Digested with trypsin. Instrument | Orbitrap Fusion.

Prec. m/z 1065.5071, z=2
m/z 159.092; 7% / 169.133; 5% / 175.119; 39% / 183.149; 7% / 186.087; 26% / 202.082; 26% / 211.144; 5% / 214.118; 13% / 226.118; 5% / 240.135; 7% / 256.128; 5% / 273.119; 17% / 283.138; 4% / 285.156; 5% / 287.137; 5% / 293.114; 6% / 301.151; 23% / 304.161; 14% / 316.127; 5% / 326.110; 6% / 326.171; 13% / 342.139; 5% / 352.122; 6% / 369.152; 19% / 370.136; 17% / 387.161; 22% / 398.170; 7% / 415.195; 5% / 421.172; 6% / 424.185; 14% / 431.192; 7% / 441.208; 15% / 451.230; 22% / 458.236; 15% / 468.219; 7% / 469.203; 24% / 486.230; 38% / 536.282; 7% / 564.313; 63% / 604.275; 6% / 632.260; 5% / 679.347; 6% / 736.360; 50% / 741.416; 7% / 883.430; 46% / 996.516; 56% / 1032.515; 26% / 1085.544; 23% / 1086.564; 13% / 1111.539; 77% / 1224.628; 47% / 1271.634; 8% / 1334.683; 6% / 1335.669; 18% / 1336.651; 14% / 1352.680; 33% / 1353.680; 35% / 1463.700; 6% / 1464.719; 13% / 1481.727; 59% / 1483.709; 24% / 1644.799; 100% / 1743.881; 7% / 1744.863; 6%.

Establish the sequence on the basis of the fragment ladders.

Converting the precursor at m/z 1065.5071 (2+) to neutral mass gives 2129.000 Da.

y ions: C-terminus first, starting mass water plus a proton (19.018):
y1 175.119: +156.101 = R
y2 304.161: +129.042 = E
y3 451.230: +147.069 = F
y4 564.313: +113.083 = L/I
y5 679.347: +115.034 = D
y6 736.360: +57.013 = G
y7 883.430: +147.070 = F
y8 996.516: +113.086 = L/I
y9 1111.539: +115.023 = D
y10 1224.628: +113.089 = L/I
y11 1352.680: +128.052 = Q
y12 1481.727: +129.047 = E
y13 1644.799: +163.072 = Y
Going from the last y ion to the whole peptide (MH+): 485.21 = a gap (residues unknown)

b series, N-terminal residue first, counted from a proton (1.007):
b2 186.087: +185.080 = possibly A + N, or G + Q
b3 273.119: +87.032 = S
b4 387.161: +114.042 = N
b5 486.230: +99.069 = V

Putting the steps together: {185.080}SNVYEQLDLFGDLFER. This is not a full sequence. L is written for L/I.

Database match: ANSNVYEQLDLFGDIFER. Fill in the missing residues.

Gap 185.080 -> AN (185.080)
Whole peptide: calculated 2129.007 Da, measured 2129.000.

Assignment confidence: 0.99
Peak labels: 175.12 is y1 | 186.09 is b2 | 202.08 is NS internal | 214.12 is NV internal | 273.12 is b3 | 283.14 is SNV-H2O internal | 287.14 is y2-NH3 | 293.11 is YE internal | 301.15 is SNV internal | 304.16 is y2 | 316.13 is NSN internal | 369.15 is b4-H2O | 370.14 is b4-NH3 | 387.16 is b4 | 415.20 is NSNV internal | 421.17 is YEQ internal | 451.23 is y3 | 458.24 is a5 | 468.22 is b5-H2O | 469.20 is b5-NH3 | 486.23 is b5 | 564.31 is y4 | 679.35 is y5 | 736.36 is y6 | 883.43 is y7 | 996.52 is y8 | 1111.54 is y9 | 1224.63 is y10 | 1334.68 is y11-H2O | 1335.67 is y11-NH3 | 1352.68 is y11 | 1353.68 is y11 13C | 1481.73 is y12 | 1644.80 is y13